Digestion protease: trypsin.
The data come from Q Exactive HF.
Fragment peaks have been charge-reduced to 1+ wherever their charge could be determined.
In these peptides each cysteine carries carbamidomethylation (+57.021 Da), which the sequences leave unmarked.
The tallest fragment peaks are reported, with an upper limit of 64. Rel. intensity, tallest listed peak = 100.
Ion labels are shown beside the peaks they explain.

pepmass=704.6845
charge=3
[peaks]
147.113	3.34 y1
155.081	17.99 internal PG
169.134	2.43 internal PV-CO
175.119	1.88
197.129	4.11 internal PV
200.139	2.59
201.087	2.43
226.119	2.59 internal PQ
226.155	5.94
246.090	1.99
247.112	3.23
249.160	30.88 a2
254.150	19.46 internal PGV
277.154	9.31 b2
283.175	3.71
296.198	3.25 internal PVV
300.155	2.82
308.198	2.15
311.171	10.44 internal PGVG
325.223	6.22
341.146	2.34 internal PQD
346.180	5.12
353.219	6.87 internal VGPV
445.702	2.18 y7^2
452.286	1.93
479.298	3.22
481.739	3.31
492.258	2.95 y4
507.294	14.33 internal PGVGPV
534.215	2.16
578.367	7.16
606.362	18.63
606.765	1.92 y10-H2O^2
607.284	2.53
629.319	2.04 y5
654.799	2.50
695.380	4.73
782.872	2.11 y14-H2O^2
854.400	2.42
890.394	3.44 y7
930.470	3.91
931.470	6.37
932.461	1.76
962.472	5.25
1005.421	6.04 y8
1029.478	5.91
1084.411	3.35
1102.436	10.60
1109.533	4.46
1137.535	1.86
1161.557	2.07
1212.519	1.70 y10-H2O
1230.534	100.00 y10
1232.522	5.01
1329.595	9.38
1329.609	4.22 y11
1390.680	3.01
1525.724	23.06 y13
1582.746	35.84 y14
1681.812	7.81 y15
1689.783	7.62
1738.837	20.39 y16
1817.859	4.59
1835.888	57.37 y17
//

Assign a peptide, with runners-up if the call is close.
1. YLPGVGPVVPQDCTHCGKK, probability 0.99